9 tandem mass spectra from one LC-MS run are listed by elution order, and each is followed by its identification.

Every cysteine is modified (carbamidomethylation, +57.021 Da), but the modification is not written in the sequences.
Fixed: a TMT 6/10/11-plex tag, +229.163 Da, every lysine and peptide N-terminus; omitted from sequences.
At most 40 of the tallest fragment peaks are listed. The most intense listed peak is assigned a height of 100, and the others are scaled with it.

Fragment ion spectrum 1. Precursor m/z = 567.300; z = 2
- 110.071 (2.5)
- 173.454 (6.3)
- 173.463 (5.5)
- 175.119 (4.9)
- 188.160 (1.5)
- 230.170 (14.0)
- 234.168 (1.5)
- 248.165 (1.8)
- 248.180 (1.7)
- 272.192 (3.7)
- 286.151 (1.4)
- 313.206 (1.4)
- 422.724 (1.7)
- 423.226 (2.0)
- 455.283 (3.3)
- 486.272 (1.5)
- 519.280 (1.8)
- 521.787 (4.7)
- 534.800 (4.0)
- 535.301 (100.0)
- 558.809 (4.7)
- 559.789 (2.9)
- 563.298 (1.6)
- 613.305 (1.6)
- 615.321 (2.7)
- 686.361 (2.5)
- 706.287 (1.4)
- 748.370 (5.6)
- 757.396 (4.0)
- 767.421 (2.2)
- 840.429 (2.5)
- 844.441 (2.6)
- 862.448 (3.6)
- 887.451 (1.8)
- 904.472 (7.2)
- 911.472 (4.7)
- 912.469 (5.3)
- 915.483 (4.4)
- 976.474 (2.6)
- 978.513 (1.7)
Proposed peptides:
* M[Oxidation]AAPSQQR, probability 0.90
Calculated monoisotopic mass: 1132.5862 Da; Stretches of unproven order: P4-Q7
Interpreted peaks: [(175.119, "y(1)"), (615.321, "y(5)"), (686.361, "y(6)"), (757.396, "y(7)"), (519.280, "b(3)"), (286.151, "y(2)-NH3"), (455.283, "b(3)-CH4SO"), (767.421, "b(6)-CH4SO"), (535.301, "prec-CH4SO^2"), (230.170, "tag ion")]

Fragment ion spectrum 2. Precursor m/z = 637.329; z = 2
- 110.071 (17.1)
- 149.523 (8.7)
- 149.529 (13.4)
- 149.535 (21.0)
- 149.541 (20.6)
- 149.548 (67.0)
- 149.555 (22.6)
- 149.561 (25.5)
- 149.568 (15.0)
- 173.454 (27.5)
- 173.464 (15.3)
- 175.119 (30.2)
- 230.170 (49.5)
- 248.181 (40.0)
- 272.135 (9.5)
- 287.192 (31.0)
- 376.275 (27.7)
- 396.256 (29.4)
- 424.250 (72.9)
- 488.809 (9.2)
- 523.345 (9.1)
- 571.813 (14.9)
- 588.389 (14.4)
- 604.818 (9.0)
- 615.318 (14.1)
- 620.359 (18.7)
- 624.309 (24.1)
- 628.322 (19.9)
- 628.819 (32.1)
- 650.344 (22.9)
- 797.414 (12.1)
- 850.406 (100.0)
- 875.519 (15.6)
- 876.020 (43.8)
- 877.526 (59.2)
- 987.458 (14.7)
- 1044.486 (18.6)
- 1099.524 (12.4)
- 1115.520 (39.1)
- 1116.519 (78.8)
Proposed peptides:
* GHPEFSTNR, probability 0.99
Calculated monoisotopic mass: 1272.6414 Da; Stretches of unproven order: P3-E4, S6-N8
Interpreted peaks: [(175.119, "y(1)"), (624.309, "y(5)"), (850.406, "y(7)"), (987.458, "y(8)"), (287.192, "b(1)"), (424.250, "b(2)"), (650.344, "b(4)"), (797.414, "b(5)"), (272.135, "y(2)-NH3"), (396.256, "a(2)"), (628.322, "prec-H2O^2"), (628.819, "prec-NH3^2"), (110.071, "H immonium"), (230.170, "tag ion")]

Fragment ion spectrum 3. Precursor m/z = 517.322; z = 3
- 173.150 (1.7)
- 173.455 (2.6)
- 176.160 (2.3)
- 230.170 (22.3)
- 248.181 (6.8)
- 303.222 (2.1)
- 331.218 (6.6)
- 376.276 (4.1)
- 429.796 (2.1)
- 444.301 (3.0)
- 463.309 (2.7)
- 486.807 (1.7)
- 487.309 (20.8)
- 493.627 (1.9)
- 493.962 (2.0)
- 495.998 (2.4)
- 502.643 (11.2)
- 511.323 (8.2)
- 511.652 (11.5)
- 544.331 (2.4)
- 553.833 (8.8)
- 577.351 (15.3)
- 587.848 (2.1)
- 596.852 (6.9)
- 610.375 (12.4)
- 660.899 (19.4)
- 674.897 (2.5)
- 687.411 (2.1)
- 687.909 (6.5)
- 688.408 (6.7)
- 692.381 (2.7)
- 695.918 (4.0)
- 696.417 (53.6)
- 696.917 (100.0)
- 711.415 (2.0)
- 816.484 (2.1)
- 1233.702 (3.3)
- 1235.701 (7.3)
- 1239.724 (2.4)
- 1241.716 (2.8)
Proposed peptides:
* TLGKDNSK, probability 0.99
Calculated monoisotopic mass: 1548.9444 Da; Stretches of unproven order: G3-K4
Interpreted peaks: [(376.276, "y(1)"), (463.309, "y(2)"), (577.351, "y(3)"), (692.381, "y(4)"), (553.833, "y(6)^2"), (610.375, "y(7)^2"), (331.218, "b(1)"), (444.301, "b(2)"), (429.796, "b(4)^2"), (487.309, "b(5)^2"), (544.331, "b(6)^2"), (587.848, "b(7)^2"), (303.222, "a(1)"), (511.323, "prec-H2O^3"), (511.652, "prec-NH3^3"), (230.170, "tag ion")]

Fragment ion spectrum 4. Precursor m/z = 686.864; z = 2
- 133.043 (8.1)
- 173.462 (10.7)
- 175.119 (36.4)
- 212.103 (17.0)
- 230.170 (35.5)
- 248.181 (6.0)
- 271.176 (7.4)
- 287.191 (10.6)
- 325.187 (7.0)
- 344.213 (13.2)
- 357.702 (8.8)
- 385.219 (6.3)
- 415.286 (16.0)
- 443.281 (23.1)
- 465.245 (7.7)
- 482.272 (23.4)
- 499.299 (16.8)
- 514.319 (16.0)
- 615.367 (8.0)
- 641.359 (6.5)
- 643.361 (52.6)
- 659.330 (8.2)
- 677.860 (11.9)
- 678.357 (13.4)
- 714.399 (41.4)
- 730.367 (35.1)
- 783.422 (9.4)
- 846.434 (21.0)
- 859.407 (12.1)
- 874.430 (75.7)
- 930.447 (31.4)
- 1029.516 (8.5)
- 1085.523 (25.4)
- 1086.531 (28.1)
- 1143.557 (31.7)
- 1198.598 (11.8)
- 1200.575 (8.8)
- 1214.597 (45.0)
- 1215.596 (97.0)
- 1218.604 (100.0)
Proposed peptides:
* GGVAEACPNIR, probability 0.99
Calculated monoisotopic mass: 1371.7132 Da; Stretches of unproven order: P8-N9
Interpreted peaks: [(175.119, "y(1)"), (499.299, "y(4)"), (659.330, "y(5)"), (730.367, "y(6)"), (859.407, "y(7)"), (930.447, "y(8)"), (1029.516, "y(9)"), (1086.531, "y(10)"), (287.191, "b(1)"), (344.213, "b(2)"), (443.281, "b(3)"), (514.319, "b(4)"), (643.361, "b(5)"), (714.399, "b(6)"), (874.430, "b(7)"), (1085.523, "b(9)"), (1198.598, "b(10)"), (271.176, "y(2)-NH3"), (385.219, "y(3)-NH3"), (482.272, "y(4)-NH3"), (415.286, "a(3)"), (615.367, "a(5)"), (846.434, "a(7)"), (677.860, "prec-H2O^2"), (678.357, "prec-NH3^2"), (212.103, "int. PN"), (325.187, "int. PNI"), (133.043, "C(cam) immonium"), (230.170, "tag ion")]

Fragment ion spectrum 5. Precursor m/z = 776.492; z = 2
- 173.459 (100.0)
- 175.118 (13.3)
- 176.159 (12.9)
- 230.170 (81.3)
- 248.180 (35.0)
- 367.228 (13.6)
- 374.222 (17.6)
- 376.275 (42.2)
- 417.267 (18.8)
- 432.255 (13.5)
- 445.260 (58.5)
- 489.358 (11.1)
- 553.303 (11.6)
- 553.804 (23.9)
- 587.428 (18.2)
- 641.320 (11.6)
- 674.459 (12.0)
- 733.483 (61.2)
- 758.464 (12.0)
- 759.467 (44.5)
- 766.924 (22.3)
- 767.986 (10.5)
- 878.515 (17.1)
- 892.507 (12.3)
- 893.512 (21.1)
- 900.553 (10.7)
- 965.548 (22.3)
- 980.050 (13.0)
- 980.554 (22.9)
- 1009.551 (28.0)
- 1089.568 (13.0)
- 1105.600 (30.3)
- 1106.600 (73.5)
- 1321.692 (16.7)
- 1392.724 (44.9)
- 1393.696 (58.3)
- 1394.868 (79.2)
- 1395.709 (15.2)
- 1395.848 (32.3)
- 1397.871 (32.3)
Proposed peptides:
* KSPEYLK, probability 0.90
Calculated monoisotopic mass: 1550.9641 Da; Stretches of unproven order: P3-E4
Interpreted peaks: [(376.275, "y(1)"), (489.358, "y(2)"), (878.515, "y(5)"), (965.548, "y(6)"), (587.428, "b(1)"), (674.459, "b(2)"), (900.553, "b(4)"), (230.170, "tag ion")]
Looks chimeric with: GSAPPGPVPEGSIR (2+, m/z 775.43): y(1) 175.118, b(2) 374.222, y(4) 432.255, b(3) 445.260, b(8) 892.507, y(11) 1105.600

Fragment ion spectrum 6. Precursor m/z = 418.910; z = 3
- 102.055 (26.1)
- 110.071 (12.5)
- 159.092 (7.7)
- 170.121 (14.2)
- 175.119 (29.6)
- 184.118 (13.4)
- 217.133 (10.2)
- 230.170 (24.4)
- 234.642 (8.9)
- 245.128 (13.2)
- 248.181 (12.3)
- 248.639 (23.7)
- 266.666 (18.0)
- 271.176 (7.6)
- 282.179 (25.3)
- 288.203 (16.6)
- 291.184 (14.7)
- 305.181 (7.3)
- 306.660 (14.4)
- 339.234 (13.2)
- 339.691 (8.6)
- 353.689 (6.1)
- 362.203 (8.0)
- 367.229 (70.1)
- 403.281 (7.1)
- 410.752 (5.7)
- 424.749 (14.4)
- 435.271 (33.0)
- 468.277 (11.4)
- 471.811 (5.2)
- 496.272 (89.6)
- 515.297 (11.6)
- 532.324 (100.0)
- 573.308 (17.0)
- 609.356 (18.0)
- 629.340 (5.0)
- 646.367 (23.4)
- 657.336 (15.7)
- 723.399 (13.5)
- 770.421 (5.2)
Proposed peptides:
* HELNPFIR, probability 0.99
Calculated monoisotopic mass: 1253.7083 Da; Stretches of unproven order: none
Interpreted peaks: [(175.119, "y(1)"), (288.203, "y(2)"), (435.271, "y(3)"), (532.324, "y(4)"), (266.666, "y(4)^2"), (646.367, "y(5)"), (367.229, "b(1)"), (184.118, "b(1)^2"), (496.272, "b(2)"), (248.639, "b(2)^2"), (609.356, "b(3)"), (305.181, "b(3)^2"), (723.399, "b(4)"), (362.203, "b(4)^2"), (271.176, "y(2)-NH3"), (515.297, "y(4)-NH3"), (629.340, "y(5)-NH3"), (353.689, "b(4)-NH3^2"), (339.234, "a(1)"), (468.277, "a(2)"), (217.133, "int. PF-CO"), (245.128, "int. PF"), (102.055, "E immonium"), (110.071, "H immonium"), (230.170, "tag ion")]

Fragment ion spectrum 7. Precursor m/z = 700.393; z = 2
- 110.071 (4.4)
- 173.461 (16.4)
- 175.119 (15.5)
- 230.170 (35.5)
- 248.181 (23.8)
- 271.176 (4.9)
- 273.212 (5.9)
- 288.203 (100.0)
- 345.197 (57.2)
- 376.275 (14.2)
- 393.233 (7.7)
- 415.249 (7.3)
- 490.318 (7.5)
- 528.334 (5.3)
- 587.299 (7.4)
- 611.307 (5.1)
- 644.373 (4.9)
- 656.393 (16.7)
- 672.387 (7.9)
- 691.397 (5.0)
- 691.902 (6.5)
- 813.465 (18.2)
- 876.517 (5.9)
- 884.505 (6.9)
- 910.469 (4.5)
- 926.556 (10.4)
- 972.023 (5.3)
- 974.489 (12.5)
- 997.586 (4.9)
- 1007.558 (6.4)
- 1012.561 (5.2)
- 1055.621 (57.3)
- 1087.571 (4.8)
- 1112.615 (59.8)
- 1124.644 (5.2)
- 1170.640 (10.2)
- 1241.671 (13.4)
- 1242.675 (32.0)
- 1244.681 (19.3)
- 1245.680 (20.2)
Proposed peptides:
* YMSWINK, probability 0.90
Calculated monoisotopic mass: 1398.7735 Da; Stretches of unproven order: W4-I5
Interpreted peaks: [(376.275, "y(1)"), (490.318, "y(2)"), (876.517, "y(5)"), (1007.558, "y(6)"), (393.233, "b(1)"), (611.307, "b(3)"), (910.469, "b(5)"), (230.170, "tag ion")]

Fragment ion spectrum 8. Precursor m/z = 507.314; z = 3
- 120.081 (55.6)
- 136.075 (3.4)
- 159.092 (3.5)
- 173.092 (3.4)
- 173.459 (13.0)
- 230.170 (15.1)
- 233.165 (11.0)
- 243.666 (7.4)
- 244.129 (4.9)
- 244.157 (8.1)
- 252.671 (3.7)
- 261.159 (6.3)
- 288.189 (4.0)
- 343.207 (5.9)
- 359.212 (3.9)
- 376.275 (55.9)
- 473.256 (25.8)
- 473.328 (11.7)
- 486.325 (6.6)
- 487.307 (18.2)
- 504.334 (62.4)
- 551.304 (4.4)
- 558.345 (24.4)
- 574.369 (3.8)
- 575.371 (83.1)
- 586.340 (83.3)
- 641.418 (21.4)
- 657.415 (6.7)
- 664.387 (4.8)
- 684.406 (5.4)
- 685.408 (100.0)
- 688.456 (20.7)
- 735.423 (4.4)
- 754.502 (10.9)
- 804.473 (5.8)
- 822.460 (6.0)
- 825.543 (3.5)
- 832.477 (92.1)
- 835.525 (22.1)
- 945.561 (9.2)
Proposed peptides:
* ENLVFLAQK, probability 0.99
Calculated monoisotopic mass: 1518.9176 Da; Stretches of unproven order: none
Interpreted peaks: [(376.275, "y(1)"), (504.334, "y(2)"), (252.671, "y(2)^2"), (575.371, "y(3)"), (288.189, "y(3)^2"), (688.456, "y(4)"), (835.525, "y(5)"), (359.212, "b(1)"), (473.256, "b(2)"), (586.340, "b(3)"), (685.408, "b(4)"), (832.477, "b(5)"), (945.561, "b(6)"), (486.325, "y(2)-H2O"), (487.307, "y(2)-NH3"), (244.157, "y(2)-NH3^2"), (558.345, "a(3)"), (657.415, "a(4)"), (233.165, "int. FL-CO"), (261.159, "int. FL"), (120.081, "F immonium"), (230.170, "tag ion")]

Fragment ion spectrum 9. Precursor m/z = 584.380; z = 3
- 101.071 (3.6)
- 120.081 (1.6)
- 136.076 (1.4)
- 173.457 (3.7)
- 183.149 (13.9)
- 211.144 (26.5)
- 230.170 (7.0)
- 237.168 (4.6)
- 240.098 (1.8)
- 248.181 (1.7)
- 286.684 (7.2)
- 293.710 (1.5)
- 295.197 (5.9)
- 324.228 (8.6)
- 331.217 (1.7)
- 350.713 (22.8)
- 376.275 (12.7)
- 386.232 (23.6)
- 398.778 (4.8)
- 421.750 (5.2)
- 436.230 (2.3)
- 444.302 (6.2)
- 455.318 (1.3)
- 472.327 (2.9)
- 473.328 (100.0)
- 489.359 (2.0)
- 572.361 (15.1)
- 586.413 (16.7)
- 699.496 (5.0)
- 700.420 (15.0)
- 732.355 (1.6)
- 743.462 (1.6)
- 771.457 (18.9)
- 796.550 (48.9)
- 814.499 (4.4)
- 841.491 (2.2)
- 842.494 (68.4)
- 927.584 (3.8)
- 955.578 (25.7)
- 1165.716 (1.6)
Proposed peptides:
* TLQQAAIPLLPK, probability 0.99
Calculated monoisotopic mass: 1750.1122 Da; Stretches of unproven order: none
Interpreted peaks: [(376.275, "y(1)"), (473.328, "y(2)"), (237.168, "y(2)^2"), (586.413, "y(3)"), (293.710, "y(3)^2"), (699.496, "y(4)"), (796.550, "y(5)"), (398.778, "y(5)^2"), (455.318, "y(6)^2"), (331.217, "b(1)"), (444.302, "b(2)"), (572.361, "b(3)"), (700.420, "b(4)"), (771.457, "b(5)"), (842.494, "b(6)"), (955.578, "b(7)"), (1165.716, "b(9)"), (743.462, "a(5)"), (814.499, "a(6)"), (927.584, "a(7)"), (183.149, "int. IP-CO"), (211.144, "int. IP"), (324.228, "int. IPL"), (101.071, "Q immonium"), (230.170, "tag ion")]

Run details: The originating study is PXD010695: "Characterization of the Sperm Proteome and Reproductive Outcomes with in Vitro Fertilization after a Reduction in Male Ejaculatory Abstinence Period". Sampled organism(s): Homo sapiens. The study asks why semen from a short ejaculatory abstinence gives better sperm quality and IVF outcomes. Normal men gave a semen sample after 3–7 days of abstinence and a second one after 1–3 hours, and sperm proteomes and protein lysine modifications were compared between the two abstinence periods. Conditions of this sample: material: sperm from semen; clinical group: normal. The proteins had been digested by trypsin. Note that the data were acquired on Orbitrap Fusion with HCD fragmentation.